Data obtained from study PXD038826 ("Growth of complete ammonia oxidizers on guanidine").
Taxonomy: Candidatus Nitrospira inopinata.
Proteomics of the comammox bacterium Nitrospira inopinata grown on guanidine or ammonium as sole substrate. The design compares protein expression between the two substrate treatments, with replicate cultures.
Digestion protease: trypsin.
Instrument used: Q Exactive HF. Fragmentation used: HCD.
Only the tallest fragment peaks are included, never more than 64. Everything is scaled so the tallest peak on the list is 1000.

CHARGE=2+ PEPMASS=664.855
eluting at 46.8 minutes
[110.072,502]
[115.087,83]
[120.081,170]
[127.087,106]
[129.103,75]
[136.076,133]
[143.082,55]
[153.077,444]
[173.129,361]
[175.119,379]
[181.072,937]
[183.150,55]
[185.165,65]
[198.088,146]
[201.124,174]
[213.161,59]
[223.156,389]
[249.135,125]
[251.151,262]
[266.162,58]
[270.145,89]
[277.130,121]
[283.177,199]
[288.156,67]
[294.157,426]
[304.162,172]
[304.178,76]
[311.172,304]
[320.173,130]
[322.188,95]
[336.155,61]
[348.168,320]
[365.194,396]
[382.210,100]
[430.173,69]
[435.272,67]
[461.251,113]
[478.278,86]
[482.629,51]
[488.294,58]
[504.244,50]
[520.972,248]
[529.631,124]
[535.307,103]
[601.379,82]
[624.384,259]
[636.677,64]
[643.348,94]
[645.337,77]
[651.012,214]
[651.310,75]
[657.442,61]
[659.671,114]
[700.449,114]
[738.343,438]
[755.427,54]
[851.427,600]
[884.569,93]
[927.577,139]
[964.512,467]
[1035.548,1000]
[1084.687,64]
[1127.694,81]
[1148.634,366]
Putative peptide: [+43.0058]-HIAIISFAEER
ID confidence: highly likely, 90%
Theoretical neutral mass: 1327.6884 Da
Matched intensity: 57%
Backbone bonds with an ion: 9 of 10
Protein match: Small ribosomal subunit protein bS18 (rpsR, A0A0S4KPX8)
Residues: 75-85
Stretches of unproven order: A8-E9
Labelled peaks:
* 1035.548 = y9+
* 181.072 = b1+
* 851.427 = y7+
* 110.072 = imm(H)
* 964.512 = y8+
* 153.077 = a1+
* 738.343 = y6+
* 294.157 = b2+
* 365.194 = b3+
* 175.119 = y1+
* 1148.634 = y10+
* 173.129 = int(IS-CO)
* 201.124 = int(IS)
* 304.162 = y2+
* 120.081 = imm(F)
* 478.278 = b4+
* 651.310 = y5+
* 266.162 = a2+
* 504.244 = y4+